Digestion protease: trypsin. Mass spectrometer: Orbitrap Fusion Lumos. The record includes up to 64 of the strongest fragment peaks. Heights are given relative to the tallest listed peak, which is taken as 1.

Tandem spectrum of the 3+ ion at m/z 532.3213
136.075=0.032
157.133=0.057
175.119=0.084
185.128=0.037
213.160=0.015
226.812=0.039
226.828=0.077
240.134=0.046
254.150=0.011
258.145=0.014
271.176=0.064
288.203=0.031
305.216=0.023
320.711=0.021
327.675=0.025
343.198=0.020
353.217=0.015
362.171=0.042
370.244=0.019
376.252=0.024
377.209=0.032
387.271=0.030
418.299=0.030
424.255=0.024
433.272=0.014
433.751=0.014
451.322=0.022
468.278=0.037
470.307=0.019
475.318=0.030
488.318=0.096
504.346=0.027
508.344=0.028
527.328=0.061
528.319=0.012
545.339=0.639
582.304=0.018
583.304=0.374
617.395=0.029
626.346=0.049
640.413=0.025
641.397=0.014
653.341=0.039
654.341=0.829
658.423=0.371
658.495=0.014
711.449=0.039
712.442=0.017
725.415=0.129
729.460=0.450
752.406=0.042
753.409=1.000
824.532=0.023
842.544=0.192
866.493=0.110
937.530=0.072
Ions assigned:
y(1) 175.119
y(2) 288.203
y(3) 387.271
y(4) 488.318
y(5) 545.339
y(6) 658.423
y(7) 729.460
y(8) 842.544
b(1) 468.278
b(2) 583.304
b(3) 654.341
b(4) 753.409
b(5) 866.493
b(6) 937.530
y(2)-17 271.176
y(3)-17 370.244
y(4)-18 470.307
y(5)-18 527.328
y(6)-18 640.413
y(6)-17 641.397
y(6)-18^2 320.711
y(7)-18 711.449
y(8)-18 824.532
a(3) 626.346
a(4) 725.415
int IA-28 157.133
int IA 185.128
int VI 213.160
int GTV-18 240.134
int GTV 258.145
int ALGT 343.198
imm(Y) 136.075
intact tag 305.216
Rank 1: [TMTpro]-YDAVIALGTVIR
Certainty: confident, 99%
Formula: C67[13C]7H124N16[15N]2O20; Mass error: +0.4 ppm; Matched intensity: 89%; Backbone bonds with an ion: 11 of 11; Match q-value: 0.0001; Order taken from the database: none